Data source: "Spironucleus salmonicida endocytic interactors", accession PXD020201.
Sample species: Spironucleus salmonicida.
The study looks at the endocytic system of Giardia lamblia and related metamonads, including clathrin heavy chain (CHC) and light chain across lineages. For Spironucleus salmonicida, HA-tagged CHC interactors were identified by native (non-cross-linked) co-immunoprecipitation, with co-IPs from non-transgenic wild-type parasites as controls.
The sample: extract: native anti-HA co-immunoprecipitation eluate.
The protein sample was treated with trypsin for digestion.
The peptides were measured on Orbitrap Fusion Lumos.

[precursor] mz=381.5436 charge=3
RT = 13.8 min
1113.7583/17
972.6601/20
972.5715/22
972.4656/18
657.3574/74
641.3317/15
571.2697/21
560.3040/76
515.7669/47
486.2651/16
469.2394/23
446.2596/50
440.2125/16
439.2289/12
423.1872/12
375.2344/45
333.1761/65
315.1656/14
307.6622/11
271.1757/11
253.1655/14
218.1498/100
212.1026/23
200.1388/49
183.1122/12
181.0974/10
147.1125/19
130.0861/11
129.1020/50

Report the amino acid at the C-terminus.
K = lysine.

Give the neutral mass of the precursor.
That works out to 1141.609 Da: (m/z − 1.00728) × 3.

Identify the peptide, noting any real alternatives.
AKASQPNIDAK (prob. 99%)

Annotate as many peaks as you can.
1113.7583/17 ?
972.6601/20 ?
972.5715/22 ?
972.4656/18 ?
657.3574/74 y6
641.3317/15 ?
571.2697/21 ?
560.3040/76 y5
515.7669/47 ?
486.2651/16 b5
469.2394/23 b5-NH3
446.2596/50 y4
440.2125/16 int(PNID)
439.2289/12 ?
423.1872/12 ?
375.2344/45 ?
333.1761/65 y3
315.1656/14 y3-H2O
307.6622/11 ?
271.1757/11 b3
253.1655/14 b3-H2O
218.1498/100 y2
212.1026/23 int(PN)
200.1388/49 b2
183.1122/12 b2-NH3
181.0974/10 ?
147.1125/19 y1
130.0861/11 y1-NH3
129.1020/50 y1-H2O

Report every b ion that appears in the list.
b2, b3 and b5.

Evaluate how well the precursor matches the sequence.
The calculated m/z equals 381.5437; accordingly, the error equals -0.1 ppm.

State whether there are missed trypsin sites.
Number missed: 1, directly after K2.